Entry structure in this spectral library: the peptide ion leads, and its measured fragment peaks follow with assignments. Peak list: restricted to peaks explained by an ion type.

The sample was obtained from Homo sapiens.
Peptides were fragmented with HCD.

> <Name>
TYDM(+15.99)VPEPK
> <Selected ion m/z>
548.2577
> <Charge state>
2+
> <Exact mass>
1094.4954
129.104|7 (y(1)-H2O)
130.087|2 (y(1)-NH3)
136.077|20 (immonium Y)
147.114|5 (y(1))
226.157|6 (y(2)-H2O)
227.104|4 (int PE)
237.125|100 (a(2))
244.168|46 (y(2))
247.112|2 (b(2)-H2O)
263.072|11 (int DM(+15.99))
265.121|11 (b(2))
279.099|2 (int YD)
355.201|5 (y(3)-H2O)
362.140|8 (b(3)-H2O)
373.212|2 (y(3))
380.148|8 (b(3))
426.137|4 (int YDM(+15.99))
452.253|2 (y(4)-H2O)
470.265|42 (y(4))
497.734|3 (y(8)^2+)
516.258|2 (precursor-CH4SO^2+)
527.184|6 (b(4))
562.259|2 (b(5)-CH4SO)
569.335|9 (y(5))
608.246|2 (b(5)-H2O)
652.370|5 (y(6)-CH4SO)
716.371|12 (y(6))
767.399|30 (y(7)-CH4SO)
788.349|2 (b(7)-CH4SO)
831.398|48 (y(7))
994.459|4 (y(8))
Est. probability: 99%

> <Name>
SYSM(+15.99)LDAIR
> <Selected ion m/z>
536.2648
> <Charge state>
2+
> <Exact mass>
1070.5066
136.077|18 (immonium Y)
158.094|1 (y(1)-NH3)
175.120|17 (y(1))
217.065|2 (int SM(+15.99)-H2O)
223.109|100 (a(2))
235.077|7 (int SM(+15.99))
251.104|15 (b(2))
271.178|2 (y(2)-NH3)
288.204|4 (y(2))
320.127|6 (b(3)-H2O)
335.700|1 (y(6)-CH4SO^2+)
338.139|5 (b(3))
342.216|1 (y(3)-NH3)
359.243|26 (y(3))
367.701|3 (y(6)^2+)
379.217|8 (y(7)-CH4SO^2+)
411.216|2 (y(7)^2+)
467.163|3 (b(4)-H2O)
474.271|29 (y(4))
483.741|2 (y(8)-H2O^2+)
504.266|3 (precursor-CH4SO^2+)
527.257|1 (precursor-H2O^2+)
587.356|42 (y(5))
670.396|9 (y(6)-CH4SO)
734.391|8 (y(6))
757.426|54 (y(7)-CH4SO)
803.413|1 (y(7)-H2O)
821.424|39 (y(7))
Est. probability: 99%

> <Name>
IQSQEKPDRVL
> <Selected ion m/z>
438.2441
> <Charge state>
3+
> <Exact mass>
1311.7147
101.071|4 (immonium Q)
132.102|2 (y(1))
188.103|2 (int QS-CO)
198.086|3 (int QS-H2O)
216.097|14 (int QS)
225.122|6 (b(2)-NH3)
240.133|10 (int EK-H2O)
242.149|12 (b(2))
258.108|2 (int QE)
258.144|3 (int EK)
300.178|5 (y(5)^2+)
326.145|2 (int QSQ-H2O)
327.128|6 (int SQE-H2O)
344.156|3 (int QSQ)
345.138|7 (int SQE)
364.225|5 (y(6)^2+)
387.272|5 (y(3))
419.742|3 (y(7)-H2O^2+)
428.746|3 (y(7)^2+)
483.771|7 (y(8)-H2O^2+)
484.264|9 (y(8)-NH3^2+)
492.774|5 (y(8)^2+)
502.298|3 (y(4))
527.287|2 (y(9)-H2O^2+)
527.782|3 (y(9)-NH3^2+)
536.291|87 (y(9)^2+)
582.309|5 (b(10)-H2O^2+)
582.803|14 (b(10)-NH3^2+)
591.314|39 (b(10)^2+)
591.808|100 (y(10)-NH3^2+)
599.348|81 (y(5))
600.316|53 (y(10)^2+)
727.443|17 (y(6))
856.486|20 (y(7))
984.544|4 (y(8))
1071.581|2 (y(9))
Est. probability: 99%

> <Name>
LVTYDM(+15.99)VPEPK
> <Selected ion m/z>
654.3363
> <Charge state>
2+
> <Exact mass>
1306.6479
129.103|7 (y(1)-H2O)
130.088|1 (y(1)-NH3)
136.077|11 (immonium Y)
147.114|5 (y(1))
173.130|2 (int VT-CO)
185.167|100 (a(2))
201.125|6 (int VT)
213.162|43 (b(2))
226.157|9 (y(2)-H2O)
227.105|5 (int PE)
237.126|33 (int TY-CO)
244.167|57 (y(2))
247.110|2 (int TY-H2O)
263.072|5 (int DM(+15.99))
265.121|8 (int TY)
296.199|5 (b(3)-H2O)
314.209|10 (b(3))
355.202|6 (y(3)-H2O)
362.140|5 (int DM(+15.99)V)
380.148|5 (int TYD)
426.136|3 (int YDM(+15.99))
452.255|2 (y(4)-H2O)
470.265|68 (y(4))
497.734|3 (y(8)^2+)
525.205|2 (int YDM(+15.99)V)
527.186|5 (int TYDM(+15.99))
548.262|6 (y(9)^2+)
569.333|9 (y(5))
645.331|6 (precursor-H2O^2+)
652.373|6 (y(6)-CH4SO)
716.374|14 (y(6))
721.322|2 (b(6)-H2O)
767.405|14 (y(7)-CH4SO)
813.387|1 (y(7)-H2O)
820.404|2 (b(7)-H2O)
831.399|43 (y(7))
930.465|11 (y(8)-CH4SO)
994.465|25 (y(8))
1031.513|33 (y(9)-CH4SO)
1077.505|3 (y(9)-H2O)
1095.512|73 (y(9))
1194.582|2 (y(10))
Est. probability: 99%

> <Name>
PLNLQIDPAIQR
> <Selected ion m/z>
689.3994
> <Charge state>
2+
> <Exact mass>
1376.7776
101.072|10 (immonium Q)
175.120|16 (y(1))
183.151|48 (a(2))
200.141|12 (int LN-CO)
201.125|8 (int ID-CO)
211.146|28 (b(2))
228.136|14 (int LN)
229.120|5 (int ID)
303.179|7 (y(2))
325.189|54 (b(3))
356.196|6 (int NLQ)
410.279|10 (a(4))
438.274|14 (b(4))
549.308|6 (b(5)-NH3)
566.334|10 (b(5))
584.356|100 (y(5))
680.888|6 (precursor-NH3^2+)
699.383|22 (y(6))
794.447|5 (b(7))
812.469|25 (y(7))
923.500|6 (y(8)-NH3)
940.528|33 (y(8))
1053.615|15 (y(9))
1167.657|24 (y(10))
Est. probability: 99%

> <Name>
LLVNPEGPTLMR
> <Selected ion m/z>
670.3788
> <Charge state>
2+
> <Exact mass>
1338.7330
158.095|2 (y(1)-NH3)
171.115|3 (int PT-CO)
175.121|10 (y(1))
181.100|2 (int PT-H2O)
185.167|3 (int LV-CO)
186.126|4 (int VN-CO)
187.074|2 (int EG)
199.110|5 (int PT)
199.183|45 (a(2))
212.106|3 (int NP)
213.163|1 (int LV)
214.121|12 (int VN)
227.106|6 (int PE)
227.178|60 (b(2))
284.129|1 (int PEG)
306.162|6 (y(2))
326.249|10 (b(3))
327.209|6 (int LVN)
419.249|4 (y(3))
423.266|1 (b(4)-NH3)
440.292|5 (b(4))
450.740|17 (y(8)^2+)
507.762|3 (y(9)^2+)
617.351|11 (y(5))
657.353|1 (y(6)-NH3)
674.375|38 (y(6))
785.409|4 (y(7)-H2O)
803.419|12 (y(7))
882.456|3 (y(8)-H2O)
900.472|100 (y(8))
997.490|4 (y(9)-NH3)
1014.516|41 (y(9))
1113.590|20 (y(10))
Est. probability: 99%